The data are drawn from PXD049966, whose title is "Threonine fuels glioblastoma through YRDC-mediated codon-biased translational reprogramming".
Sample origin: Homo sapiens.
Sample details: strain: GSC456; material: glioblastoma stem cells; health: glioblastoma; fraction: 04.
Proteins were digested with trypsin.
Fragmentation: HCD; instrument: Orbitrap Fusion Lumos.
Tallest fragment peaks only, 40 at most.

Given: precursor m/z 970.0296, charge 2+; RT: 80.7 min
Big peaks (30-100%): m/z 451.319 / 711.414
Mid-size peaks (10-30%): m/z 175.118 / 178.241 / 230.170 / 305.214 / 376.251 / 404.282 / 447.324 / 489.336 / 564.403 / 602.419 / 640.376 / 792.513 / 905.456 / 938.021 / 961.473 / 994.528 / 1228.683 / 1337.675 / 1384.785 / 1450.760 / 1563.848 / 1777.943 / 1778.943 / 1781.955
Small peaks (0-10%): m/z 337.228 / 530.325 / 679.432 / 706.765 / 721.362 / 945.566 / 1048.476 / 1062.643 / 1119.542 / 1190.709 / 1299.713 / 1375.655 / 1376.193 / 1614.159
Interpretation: [+304.2071]-VC[+47.9847]GHQGNVLDIK[+304.2071] (0.90)
PTMs: a TMTpro tag on the N-terminus, trioxidation on C2 and a TMTpro tag on K12
Monoisotopic mass: 1938.0490 Da
Error: -2.2 ppm
Matched intensity: 23%
Bond coverage: 9 of 11
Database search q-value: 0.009
Protein: Coronin-2B (CORO2B, Q9UQ03)
Species: Homo sapiens
Observed mass: 1938.045 Da
Residues whose order the peaks leave open: G3-H4, G6-N7
Peak identities:
451.319: y_1
404.282: b_1
564.403: y_2
305.214: whole tag
1384.785: y_10
792.513: y_4
1375.655: b_10
1048.476: b_7
1062.643: y_7
679.432: y_3
1190.709: y_8